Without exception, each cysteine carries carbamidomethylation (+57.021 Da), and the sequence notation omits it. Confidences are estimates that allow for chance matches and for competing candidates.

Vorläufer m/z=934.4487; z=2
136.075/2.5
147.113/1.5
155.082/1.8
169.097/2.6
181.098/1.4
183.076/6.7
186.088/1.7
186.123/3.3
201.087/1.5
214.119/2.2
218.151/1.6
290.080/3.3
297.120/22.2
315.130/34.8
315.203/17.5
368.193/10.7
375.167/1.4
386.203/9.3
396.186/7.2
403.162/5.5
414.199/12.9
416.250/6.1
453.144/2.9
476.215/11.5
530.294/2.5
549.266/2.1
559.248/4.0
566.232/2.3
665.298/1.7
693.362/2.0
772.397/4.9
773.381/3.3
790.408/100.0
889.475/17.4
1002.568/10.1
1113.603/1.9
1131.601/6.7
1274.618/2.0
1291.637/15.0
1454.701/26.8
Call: EANVYCELVPYNTPAK (0.99)
PTMs: only the fixed ones; Formula: C83H126N20O27S; Monoisotopic mass: 1866.8822 Da; Mass error: +0.3 ppm; Matched intensity: 95%; Bonds covered: 14 of 15; Protein: GMP synthase [glutamine-hydrolyzing] (guaA, A0A060HM86); Taxon: Nitrososphaera viennensis; Order not shown by the fragments: E1-A2
Peak annotations:
- Y immonium, 136.08
- y1+, 147.11
- internal-PA, 169.10
- b2-H2O+, 183.08
- internal-AN, 186.09
- internal-NV-CO, 186.12
- b2+, 201.09
- internal-NV, 214.12
- y2+, 218.15
- internal-CE, 290.08
- b3-H2O+, 297.12
- b3+, 315.13
- y3+, 315.20
- internal-PYN, 375.17
- a4+, 386.20
- b4-H2O+, 396.19
- internal-CEL, 403.16
- b4+, 414.20
- y4+, 416.25
- internal-YCE, 453.14
- internal-PYNT, 476.22
- y5+, 530.29
- b5-H2O+, 559.25
- internal-YCEL, 566.23
- y6+, 693.36
- y7-H2O+, 772.40
- y7-NH3+, 773.38
- y7+, 790.41
- y8+, 889.48
- y9+, 1002.57
- y10-H2O+, 1113.60
- y10+, 1131.60
- y11-NH3+, 1274.62
- y11+, 1291.64
- y12+, 1454.70

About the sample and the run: Organism(s): Nitrososphaera viennensis EN76. Sample details: strain: EN76; material: cells; treatment: copper limitation (TETA chelator); time: 13 days; extract: TRIzol protein extract. The peptides result from digestion with trypsin. What were the spectra measured on? Q Exactive Plus. These are deconvoluted peaks, so an ion of higher charge, the precursor included, can appear at its 1+ m/z.